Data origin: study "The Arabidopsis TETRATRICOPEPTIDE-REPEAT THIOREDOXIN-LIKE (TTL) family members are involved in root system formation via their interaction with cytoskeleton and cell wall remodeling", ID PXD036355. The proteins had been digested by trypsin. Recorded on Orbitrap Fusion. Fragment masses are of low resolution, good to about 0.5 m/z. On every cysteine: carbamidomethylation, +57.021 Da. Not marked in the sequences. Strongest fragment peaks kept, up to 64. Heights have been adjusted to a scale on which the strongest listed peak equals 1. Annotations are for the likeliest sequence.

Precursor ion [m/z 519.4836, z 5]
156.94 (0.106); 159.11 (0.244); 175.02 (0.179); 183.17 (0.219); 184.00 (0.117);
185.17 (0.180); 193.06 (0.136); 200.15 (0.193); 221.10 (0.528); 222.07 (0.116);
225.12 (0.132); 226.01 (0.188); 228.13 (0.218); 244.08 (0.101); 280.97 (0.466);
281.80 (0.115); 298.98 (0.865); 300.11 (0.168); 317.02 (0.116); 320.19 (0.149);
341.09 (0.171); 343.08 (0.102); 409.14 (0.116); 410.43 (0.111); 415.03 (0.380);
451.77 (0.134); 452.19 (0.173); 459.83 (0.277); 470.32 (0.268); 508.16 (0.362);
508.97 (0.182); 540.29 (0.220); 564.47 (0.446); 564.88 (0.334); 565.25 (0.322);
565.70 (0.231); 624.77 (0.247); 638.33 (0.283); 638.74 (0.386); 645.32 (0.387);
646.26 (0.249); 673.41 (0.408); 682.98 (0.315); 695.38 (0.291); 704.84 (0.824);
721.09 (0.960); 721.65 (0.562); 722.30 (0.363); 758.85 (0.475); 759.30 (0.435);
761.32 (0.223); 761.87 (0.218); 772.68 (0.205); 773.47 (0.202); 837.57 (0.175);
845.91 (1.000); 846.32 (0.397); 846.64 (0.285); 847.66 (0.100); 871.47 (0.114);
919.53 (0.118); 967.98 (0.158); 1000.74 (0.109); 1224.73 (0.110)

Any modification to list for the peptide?
No, none to report.

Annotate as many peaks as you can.
imm W at 159.11, y1 at 175.02, a2 at 193.06, b2 at 221.10, b3 at 320.19, b8++ at 452.19, y15+++ at 564.47, y17+++ at 645.32, y5 at 673.41, y12++ at 704.84, y20+++ at 758.85, y13++ at 761.87, y6 at 772.68, y15++ at 845.91, y7 at 871.47, y17++ at 967.98, y8 or b9 at 1000.74, y10 at 1224.73

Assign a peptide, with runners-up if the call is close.
YGVINLDKPANPSSHEVVAWIKR (99%)